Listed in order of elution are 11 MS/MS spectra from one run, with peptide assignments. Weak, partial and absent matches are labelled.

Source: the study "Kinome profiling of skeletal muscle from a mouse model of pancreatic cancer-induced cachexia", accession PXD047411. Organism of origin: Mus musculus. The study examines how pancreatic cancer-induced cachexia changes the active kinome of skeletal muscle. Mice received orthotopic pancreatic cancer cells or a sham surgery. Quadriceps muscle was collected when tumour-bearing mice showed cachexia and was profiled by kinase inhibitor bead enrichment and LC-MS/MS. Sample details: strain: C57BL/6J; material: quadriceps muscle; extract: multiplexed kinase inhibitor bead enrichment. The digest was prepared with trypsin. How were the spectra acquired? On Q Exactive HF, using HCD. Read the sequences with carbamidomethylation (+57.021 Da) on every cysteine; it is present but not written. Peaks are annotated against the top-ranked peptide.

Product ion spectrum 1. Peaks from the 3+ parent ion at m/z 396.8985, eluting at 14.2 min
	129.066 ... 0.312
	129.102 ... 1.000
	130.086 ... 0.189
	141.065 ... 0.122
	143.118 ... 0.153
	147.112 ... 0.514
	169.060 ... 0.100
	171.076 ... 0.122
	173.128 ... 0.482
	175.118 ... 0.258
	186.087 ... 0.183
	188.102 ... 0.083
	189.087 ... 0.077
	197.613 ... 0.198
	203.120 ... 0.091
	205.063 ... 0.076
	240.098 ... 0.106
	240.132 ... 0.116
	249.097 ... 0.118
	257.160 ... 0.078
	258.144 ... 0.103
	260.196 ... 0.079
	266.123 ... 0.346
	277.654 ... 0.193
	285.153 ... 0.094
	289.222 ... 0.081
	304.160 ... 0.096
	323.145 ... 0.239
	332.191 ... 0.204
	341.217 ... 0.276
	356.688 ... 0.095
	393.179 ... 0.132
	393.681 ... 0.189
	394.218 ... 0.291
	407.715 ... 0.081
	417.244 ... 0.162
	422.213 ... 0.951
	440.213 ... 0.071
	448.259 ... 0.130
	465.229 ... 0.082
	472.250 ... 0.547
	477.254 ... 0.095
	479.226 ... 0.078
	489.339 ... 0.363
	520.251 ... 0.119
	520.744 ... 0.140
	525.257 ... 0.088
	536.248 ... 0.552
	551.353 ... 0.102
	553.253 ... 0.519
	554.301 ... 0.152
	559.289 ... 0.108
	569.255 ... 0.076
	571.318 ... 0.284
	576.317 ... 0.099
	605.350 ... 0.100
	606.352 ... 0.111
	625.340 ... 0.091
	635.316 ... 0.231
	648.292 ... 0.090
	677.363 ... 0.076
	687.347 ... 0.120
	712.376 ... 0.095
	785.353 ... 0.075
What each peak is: 147.112: y1 +K | 289.222: y2 +K[+14.0157] | 489.339: y4 +SL | 258.144: b2 +EK | 129.102: y1-H2O | 130.086: y1-NH3 | 240.132: b2-H2O | 440.213: b4-H2O | 569.255: b5-H2O
Shortlist:
- EKAEELSLK[+14.0157]K (tentative, 40%)

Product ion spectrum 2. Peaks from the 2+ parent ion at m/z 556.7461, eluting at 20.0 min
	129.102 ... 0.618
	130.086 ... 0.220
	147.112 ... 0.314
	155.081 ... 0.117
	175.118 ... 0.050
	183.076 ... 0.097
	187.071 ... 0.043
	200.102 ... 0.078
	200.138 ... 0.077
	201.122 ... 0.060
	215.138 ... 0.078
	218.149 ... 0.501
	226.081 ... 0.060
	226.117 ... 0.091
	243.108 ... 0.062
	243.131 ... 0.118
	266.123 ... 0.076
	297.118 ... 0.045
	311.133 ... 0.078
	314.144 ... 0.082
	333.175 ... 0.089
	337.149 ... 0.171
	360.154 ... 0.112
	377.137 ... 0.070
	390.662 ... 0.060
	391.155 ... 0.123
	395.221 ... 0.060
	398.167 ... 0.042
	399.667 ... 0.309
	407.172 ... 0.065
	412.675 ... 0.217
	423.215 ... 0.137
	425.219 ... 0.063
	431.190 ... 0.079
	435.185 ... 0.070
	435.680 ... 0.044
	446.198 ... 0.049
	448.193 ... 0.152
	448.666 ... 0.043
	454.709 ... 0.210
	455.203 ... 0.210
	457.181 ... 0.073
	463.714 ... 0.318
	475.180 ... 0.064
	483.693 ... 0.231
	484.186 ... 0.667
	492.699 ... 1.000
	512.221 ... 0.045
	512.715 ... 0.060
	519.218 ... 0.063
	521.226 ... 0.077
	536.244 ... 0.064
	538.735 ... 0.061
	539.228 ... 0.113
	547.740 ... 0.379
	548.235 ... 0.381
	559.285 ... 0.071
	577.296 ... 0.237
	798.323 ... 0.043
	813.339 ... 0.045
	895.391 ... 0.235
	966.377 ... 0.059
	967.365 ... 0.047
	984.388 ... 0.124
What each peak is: 147.112: y1 +K | 813.339: y7 | 407.172: y7^2+ | 463.714: y8^2+ +I | 521.226: y9^2+ +D | 187.071: b2 +AD | 966.377: b9 | 129.102: y1-H2O | 130.086: y1-NH3 | 398.167: y7-H2O^2+ | 454.709: y8-H2O^2+ | 455.203: y8-NH3^2+ | 512.221: y9-H2O^2+ | 512.715: y9-NH3^2+ | 547.740: p-H2O^2+ | 548.235: p-NH3^2+
Shortlist:
- ADIAESQVNK with a calcium ion in place of two protons (+37.947 Da); the site is not settled (speculative, 35%)

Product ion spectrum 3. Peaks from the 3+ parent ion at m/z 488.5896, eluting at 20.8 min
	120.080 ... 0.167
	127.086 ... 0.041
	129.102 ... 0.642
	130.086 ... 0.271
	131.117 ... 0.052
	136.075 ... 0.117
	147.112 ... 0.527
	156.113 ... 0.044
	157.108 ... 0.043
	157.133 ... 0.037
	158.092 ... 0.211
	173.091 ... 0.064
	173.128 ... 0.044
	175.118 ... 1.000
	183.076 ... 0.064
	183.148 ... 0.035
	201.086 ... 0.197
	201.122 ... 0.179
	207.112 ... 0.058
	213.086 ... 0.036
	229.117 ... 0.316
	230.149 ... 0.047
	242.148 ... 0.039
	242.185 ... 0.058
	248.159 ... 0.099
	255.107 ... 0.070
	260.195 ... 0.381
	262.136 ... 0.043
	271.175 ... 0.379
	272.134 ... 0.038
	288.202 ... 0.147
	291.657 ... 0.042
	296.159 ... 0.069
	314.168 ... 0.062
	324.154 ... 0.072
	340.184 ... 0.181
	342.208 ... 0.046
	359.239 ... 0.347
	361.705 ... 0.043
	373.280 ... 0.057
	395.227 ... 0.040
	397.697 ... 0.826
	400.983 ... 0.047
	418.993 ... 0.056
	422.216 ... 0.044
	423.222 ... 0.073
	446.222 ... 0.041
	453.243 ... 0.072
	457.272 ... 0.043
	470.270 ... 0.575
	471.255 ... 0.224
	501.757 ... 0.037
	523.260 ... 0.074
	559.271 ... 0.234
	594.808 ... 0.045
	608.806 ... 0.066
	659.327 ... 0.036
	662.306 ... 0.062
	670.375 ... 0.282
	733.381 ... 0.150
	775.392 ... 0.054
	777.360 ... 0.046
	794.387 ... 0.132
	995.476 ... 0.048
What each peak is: 147.112: y1 +K | 248.159: y2 +T | 670.375: y6 | 272.134: b2 +DR | 291.657: b5^2+ +PGR | 340.184: b6^2+ +P | 794.387: b7 +D | 397.697: b7^2+ | 446.222: b8^2+ +P | 559.271: b10^2+ +PE | 608.806: b11^2+ +V | 659.327: b12^2+ +T | 129.102: y1-H2O | 130.086: y1-NH3 | 230.149: y2-H2O | 255.107: b2-NH3 | 777.360: b7-NH3 | 324.154: internal-PPE | 423.222: internal-PPEV | 523.260: internal-PGRPD
Shortlist:
- DRPGRPDPPEVTK (firm, 99%)

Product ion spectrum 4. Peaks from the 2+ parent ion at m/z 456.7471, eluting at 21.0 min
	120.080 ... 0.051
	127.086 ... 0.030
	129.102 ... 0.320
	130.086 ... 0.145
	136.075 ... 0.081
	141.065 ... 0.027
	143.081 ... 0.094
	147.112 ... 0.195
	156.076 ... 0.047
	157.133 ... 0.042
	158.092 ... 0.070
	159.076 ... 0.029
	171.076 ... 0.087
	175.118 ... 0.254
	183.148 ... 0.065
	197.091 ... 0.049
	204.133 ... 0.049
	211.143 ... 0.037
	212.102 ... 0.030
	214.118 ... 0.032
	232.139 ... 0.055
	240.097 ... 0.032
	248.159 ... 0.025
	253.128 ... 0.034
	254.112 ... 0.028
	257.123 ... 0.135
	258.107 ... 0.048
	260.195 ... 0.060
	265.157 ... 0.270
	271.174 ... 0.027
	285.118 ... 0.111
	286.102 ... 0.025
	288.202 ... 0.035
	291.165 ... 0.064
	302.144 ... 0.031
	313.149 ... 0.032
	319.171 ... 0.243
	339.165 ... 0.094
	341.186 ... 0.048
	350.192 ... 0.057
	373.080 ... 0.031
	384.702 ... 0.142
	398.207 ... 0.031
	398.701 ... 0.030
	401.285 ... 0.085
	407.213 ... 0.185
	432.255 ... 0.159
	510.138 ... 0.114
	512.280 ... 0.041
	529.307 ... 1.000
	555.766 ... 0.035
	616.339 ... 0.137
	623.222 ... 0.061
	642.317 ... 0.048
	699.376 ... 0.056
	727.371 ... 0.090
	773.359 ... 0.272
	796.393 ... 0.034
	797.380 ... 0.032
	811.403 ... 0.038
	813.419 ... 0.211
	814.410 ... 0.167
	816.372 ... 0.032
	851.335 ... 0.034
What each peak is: 175.118: y1 +R | 232.139: y2 +G | 319.171: y3 +S | 432.255: y4 +I | 529.307: y5 +P | 265.157: y5^2+ | 616.339: y6 +S | 699.376: y7 +T[-18.0106] | 350.192: y7^2+ | 813.419: y8 +N | 407.213: y8^2+ | 214.118: b2 +VN | 158.092: y1-NH3 | 302.144: y3-NH3 | 512.280: y5-NH3 | 341.186: y7-H2O^2+ | 796.393: y8-NH3 | 398.207: y8-H2O^2+ | 398.701: y8-NH3^2+ | 197.091: b2-NH3 | 143.081: internal-T[-18.0106]S-CO | 171.076: internal-T[-18.0106]S | 183.148: internal-PI-CO | 211.143: internal-PI | 285.118: internal-NT[-18.0106]S
Shortlist:
- VNT[-18.0106]SPISGR (good, 90%)

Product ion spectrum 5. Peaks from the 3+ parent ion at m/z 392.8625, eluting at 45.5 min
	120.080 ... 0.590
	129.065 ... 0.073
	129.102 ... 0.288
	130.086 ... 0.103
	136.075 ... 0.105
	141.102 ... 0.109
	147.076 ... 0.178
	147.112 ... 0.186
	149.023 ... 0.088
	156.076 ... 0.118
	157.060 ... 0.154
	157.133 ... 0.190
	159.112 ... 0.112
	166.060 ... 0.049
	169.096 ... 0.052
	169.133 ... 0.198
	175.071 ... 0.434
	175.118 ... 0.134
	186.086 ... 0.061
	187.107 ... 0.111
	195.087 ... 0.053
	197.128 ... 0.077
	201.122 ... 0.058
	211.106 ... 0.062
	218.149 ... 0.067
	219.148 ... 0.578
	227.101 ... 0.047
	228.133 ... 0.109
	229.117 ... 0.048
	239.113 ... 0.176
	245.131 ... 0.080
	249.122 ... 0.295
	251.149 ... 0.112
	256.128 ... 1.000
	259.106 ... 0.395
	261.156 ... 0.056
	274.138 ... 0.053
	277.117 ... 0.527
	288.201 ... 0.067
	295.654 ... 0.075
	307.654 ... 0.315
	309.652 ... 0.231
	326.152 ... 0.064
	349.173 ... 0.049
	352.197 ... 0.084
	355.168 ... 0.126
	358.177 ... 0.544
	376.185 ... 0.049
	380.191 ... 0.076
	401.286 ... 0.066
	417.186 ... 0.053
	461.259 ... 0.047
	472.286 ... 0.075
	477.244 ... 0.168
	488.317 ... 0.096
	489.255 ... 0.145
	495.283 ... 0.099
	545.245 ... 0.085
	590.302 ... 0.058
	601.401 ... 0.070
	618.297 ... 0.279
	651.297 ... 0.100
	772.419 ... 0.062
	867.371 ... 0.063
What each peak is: 156.076: y1 +H | 417.186: y3 +FN | 651.297: y5 +PH | 326.152: y5^2+ | 867.371: y7 +DT | 355.168: y9^3+ +PV | 120.080: imm F
Shortlist:
- LPVDTPHFNH (speculative, 35%)

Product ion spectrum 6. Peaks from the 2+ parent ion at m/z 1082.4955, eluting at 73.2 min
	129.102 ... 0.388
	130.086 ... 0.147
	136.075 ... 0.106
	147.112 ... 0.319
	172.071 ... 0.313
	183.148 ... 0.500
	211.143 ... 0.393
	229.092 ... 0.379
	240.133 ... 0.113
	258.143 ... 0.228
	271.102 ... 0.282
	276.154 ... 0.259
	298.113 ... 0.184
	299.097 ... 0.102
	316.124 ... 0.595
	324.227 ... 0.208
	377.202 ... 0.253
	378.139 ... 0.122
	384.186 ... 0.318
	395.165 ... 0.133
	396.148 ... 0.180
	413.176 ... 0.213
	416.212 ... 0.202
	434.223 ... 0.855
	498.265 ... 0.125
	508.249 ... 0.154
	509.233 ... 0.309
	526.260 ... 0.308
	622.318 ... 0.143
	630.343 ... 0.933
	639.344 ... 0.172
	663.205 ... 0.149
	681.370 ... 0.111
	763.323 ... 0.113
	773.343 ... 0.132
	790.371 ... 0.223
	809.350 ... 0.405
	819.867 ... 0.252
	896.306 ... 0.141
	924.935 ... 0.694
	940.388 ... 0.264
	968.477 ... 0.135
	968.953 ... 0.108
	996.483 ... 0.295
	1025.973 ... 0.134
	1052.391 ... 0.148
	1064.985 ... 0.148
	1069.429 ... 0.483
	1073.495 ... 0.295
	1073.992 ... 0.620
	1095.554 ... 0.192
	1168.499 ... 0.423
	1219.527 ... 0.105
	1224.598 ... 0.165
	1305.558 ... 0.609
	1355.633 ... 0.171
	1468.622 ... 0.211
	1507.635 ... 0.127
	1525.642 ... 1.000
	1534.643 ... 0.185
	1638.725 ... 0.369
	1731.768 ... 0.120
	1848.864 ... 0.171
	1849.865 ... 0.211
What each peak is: 147.112: y1 +K | 276.154: y2 +E | 377.202: y3 +T | 434.223: y4 +G | 630.343: y6 +PV | 790.371: y7 +C | 172.071: b2 +NG | 229.092: b3 +G | 316.124: b4 +S | 413.176: b5 +P | 526.260: b6 +I | 639.344: b7 +I | 996.483: b10 +GYH | 1095.554: b11 +V | 1224.598: b12 +E | 129.102: y1-H2O | 130.086: y1-NH3 | 258.143: y2-H2O | 416.212: y4-H2O | 773.343: y7-NH3 | 298.113: b4-H2O | 299.097: b4-NH3 | 395.165: b5-H2O | 396.148: b5-NH3 | 508.249: b6-H2O | 509.233: b6-NH3 | 622.318: b7-NH3 | 498.265: a6 | 183.148: internal-PI-CO | 211.143: internal-PI | 324.227: internal-PII | 681.370: internal-PIIGYH | 136.075: imm Y
Shortlist:
- NGGSPIIGYHVEM[+15.9949]CPVGTEK as its M+3 isotope (good, 90%)

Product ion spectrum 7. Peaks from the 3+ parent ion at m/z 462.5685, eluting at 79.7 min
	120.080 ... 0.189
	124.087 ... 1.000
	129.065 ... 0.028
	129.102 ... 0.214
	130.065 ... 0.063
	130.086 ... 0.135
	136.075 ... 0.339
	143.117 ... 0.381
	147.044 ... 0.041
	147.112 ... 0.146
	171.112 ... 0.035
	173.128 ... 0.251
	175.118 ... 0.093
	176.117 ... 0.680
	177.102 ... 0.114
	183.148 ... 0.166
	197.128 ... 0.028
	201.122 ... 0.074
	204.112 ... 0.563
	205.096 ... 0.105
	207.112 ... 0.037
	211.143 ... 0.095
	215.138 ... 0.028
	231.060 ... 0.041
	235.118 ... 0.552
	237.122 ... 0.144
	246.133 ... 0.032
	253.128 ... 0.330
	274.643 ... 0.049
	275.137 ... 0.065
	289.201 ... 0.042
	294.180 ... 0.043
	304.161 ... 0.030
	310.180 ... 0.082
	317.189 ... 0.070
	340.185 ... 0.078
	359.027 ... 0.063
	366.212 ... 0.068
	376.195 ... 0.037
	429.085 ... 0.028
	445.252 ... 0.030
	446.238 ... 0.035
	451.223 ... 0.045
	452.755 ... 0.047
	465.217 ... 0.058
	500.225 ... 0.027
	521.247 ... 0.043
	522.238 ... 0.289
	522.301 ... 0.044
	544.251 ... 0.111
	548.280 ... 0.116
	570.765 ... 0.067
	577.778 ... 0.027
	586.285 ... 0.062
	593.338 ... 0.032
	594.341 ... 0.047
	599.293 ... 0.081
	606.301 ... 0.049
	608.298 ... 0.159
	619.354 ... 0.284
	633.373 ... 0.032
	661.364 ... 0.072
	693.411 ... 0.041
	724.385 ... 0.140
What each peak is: no ion series assigned
Shortlist: no peptide assigned

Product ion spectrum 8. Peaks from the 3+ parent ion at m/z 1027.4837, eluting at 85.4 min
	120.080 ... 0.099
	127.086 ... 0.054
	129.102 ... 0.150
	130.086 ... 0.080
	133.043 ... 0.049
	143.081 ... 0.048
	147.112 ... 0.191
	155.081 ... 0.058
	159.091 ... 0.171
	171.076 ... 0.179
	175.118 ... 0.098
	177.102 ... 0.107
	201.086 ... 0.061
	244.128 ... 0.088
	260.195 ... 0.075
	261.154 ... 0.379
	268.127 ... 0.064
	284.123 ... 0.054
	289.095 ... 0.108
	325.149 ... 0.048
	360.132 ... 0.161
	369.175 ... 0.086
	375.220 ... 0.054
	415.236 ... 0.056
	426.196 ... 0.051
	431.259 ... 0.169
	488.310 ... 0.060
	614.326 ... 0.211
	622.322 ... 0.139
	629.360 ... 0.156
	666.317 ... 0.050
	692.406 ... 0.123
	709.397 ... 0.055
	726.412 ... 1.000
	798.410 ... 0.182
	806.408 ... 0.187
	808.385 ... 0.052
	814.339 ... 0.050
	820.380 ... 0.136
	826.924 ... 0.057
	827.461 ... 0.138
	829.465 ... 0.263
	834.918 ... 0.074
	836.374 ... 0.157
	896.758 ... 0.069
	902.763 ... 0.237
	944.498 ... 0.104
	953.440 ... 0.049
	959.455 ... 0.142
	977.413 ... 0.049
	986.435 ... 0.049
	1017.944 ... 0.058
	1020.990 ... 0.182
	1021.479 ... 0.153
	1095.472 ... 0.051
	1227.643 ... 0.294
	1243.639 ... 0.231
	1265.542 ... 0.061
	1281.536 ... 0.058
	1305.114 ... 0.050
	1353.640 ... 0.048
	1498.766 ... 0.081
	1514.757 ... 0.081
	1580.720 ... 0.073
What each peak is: 175.118: y1 +R | 692.406: y6 | 829.465: y7 +H | 415.236: y7^2+ | 944.498: y8 +D | 1243.639: y11 +P[+15.9949]SV | 622.322: y11^2+ | 1514.757: y14 +P[+15.9949]GT | 806.408: y15^2+ +P | 834.918: y16^2+ +G | 1020.990: y20^2+ | 1305.114: y26^2+ | 1353.640: y27^2+ +P | 959.455: y29^3+ +P[+15.9949]G | 177.102: a2 | 1021.479: p-H2O^3+ | 268.127: internal-P[+15.9949]GP | 284.123: internal-P[+15.9949]GP[+15.9949] | 325.149: internal-GPP[+15.9949]G | 369.175: internal-PP[+15.9949]GT | 120.080: imm F
Shortlist:
- GFP[+15.9949]GPP[+15.9949]GP[+15.9949]DGLPGSMGPP[+15.9949]GTP[+15.9949]SVDHGFLVTR (speculative, 15%)
- GFP[+15.9949]GPP[+15.9949]GP[+15.9949]DGLPGSM[+15.9949]GPP[+15.9949]GTPSVDHGFLVTR (speculative, 10%)
- GFP[+15.9949]GPP[+15.9949]GP[+15.9949]DGLP[+15.9949]GSMGPPGTP[+15.9949]SVDHGFLVTR (speculative, 5%)

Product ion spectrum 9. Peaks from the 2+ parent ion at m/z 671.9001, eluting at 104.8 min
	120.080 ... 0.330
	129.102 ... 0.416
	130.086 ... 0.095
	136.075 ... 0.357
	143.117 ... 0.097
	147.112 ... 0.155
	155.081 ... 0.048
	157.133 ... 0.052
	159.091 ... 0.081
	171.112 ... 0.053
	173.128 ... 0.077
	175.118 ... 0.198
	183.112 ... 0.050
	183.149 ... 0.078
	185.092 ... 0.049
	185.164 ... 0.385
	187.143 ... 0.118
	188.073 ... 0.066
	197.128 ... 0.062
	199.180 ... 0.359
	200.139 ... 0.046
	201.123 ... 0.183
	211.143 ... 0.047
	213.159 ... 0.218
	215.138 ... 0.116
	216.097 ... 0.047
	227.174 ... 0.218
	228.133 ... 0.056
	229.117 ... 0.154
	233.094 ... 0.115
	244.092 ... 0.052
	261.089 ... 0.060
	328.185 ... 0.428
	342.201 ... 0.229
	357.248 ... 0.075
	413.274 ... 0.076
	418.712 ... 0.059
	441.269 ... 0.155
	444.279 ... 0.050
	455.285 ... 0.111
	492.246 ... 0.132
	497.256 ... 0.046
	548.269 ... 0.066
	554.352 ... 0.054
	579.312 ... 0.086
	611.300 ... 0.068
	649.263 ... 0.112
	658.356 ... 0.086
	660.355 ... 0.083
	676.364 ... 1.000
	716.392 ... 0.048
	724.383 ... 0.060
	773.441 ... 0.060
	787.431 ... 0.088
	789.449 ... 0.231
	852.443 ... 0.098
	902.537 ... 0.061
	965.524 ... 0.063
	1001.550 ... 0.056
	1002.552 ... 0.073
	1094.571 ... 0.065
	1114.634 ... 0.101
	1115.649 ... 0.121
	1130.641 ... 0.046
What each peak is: 147.112: y1 +K | 579.312: y5 | 676.364: y6 +P | 789.449: y7 +I | 902.537: y8 +I | 1130.641: y10 +DL | 213.159: b2 +VL | 328.185: b3 +D | 441.269: b4 +L | 554.352: b5 +I | 129.102: y1-H2O | 130.086: y1-NH3 | 658.356: y6-H2O | 185.164: a2 | 413.274: a4 | 342.201: internal-LDL | 455.285: internal-LDLI | 120.080: imm F
Shortlist:
- VLDLIIPPSFTK (firm, 99%)

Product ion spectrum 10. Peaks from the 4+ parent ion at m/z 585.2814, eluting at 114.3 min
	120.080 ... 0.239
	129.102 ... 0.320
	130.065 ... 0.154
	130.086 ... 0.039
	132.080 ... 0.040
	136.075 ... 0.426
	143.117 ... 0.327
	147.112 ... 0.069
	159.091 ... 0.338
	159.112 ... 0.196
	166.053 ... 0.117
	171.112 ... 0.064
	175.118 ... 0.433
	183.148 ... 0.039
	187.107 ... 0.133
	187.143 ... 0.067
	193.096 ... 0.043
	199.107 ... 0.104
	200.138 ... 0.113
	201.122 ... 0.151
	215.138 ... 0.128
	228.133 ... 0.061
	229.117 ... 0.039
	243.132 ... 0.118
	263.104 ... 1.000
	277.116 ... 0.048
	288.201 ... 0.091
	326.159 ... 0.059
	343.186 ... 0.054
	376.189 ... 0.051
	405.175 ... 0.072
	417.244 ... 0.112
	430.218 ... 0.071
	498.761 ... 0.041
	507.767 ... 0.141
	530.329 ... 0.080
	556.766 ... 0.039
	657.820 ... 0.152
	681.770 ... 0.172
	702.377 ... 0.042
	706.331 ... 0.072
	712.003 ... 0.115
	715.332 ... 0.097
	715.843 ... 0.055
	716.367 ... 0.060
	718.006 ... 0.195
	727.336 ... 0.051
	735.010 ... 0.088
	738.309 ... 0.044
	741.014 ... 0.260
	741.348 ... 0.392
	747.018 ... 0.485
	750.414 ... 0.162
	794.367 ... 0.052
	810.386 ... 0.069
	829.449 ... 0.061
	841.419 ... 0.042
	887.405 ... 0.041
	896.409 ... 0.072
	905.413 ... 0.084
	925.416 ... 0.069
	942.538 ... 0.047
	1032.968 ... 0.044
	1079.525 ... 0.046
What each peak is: 175.118: y1 +R | 417.244: y3 +LE | 530.329: y4 +I | 750.414: y6 +GY | 657.820: y12^2+ | 715.332: y13^2+ +D | 905.413: y17^2+ | 718.006: y19^3+ +WR | 747.018: y20^3+ +S | 187.107: b2 +VS | 681.770: b13^2+ | 738.309: b14^2+ +I | 556.766: y9-NH3^2+ | 706.331: y13-H2O^2+ | 896.409: y17-H2O^2+ | 159.112: a2 | 430.218: internal-SWR | 136.075: imm Y | 159.091: imm W
Shortlist:
- VSWRPPADDGGADILGYILER with a calcium ion in place of two protons (+37.947 Da); the site is not settled (good, 90%)

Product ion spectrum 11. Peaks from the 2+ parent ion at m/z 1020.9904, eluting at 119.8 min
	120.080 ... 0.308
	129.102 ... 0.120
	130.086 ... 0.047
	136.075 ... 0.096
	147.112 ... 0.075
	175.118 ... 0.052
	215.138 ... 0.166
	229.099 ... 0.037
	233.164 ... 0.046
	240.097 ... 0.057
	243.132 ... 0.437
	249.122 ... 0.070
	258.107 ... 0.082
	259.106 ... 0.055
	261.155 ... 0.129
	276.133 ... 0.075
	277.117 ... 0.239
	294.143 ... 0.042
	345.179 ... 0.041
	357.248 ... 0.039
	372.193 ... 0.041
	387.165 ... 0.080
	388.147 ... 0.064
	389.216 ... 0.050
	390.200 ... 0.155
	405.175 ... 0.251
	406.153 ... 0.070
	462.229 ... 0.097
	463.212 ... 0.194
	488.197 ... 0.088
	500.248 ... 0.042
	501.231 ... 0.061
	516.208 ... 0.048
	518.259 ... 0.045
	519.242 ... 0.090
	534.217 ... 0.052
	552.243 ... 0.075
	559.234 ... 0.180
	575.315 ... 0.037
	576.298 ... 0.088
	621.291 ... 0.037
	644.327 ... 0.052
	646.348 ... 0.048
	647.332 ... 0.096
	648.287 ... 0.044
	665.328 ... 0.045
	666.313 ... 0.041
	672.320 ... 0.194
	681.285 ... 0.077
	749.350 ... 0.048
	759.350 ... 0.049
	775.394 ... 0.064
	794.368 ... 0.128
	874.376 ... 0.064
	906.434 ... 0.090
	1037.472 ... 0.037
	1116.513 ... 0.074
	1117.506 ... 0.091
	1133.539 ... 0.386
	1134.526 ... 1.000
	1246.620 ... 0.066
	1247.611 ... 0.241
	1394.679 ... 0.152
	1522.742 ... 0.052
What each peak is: 147.112: y1 +K | 261.155: y2 +N | 463.212: y4 +SN[+0.9840] | 576.298: y5 +I | 647.332: y6 +A | 775.394: y7 +Q | 906.434: y8 +M | 1037.472: y9 +M | 1134.526: y10 +P | 1247.611: y11 +L | 1394.679: y12 +F | 1522.742: y13 +Q | 243.132: b2 +IE | 390.200: b3 +F | 519.242: b4 +E | 794.368: b6 +QF | 129.102: y1-H2O | 130.086: y1-NH3 | 1116.513: y10-H2O | 1117.506: y10-NH3 | 372.193: b3-H2O | 501.231: b4-H2O | 215.138: a2 | 229.099: internal-PM | 240.097: internal-EQ-H2O | 249.122: internal-EF-CO | 258.107: internal-EQ | 259.106: internal-EF-H2O | 276.133: internal-QF | 277.117: internal-EF | 387.165: internal-FEQ-H2O | 389.216: internal-QFL | 405.175: internal-FEQ | 488.197: internal-PMMQ | 518.259: internal-EQFL | 534.217: internal-EFEQ | 552.243: internal-FEQF | 559.234: internal-PMMQA | 672.320: internal-PMMQAI | 120.080: imm F
Shortlist:
- IEFEQFLPMMQAISN[+0.9840]NK (good, 90%)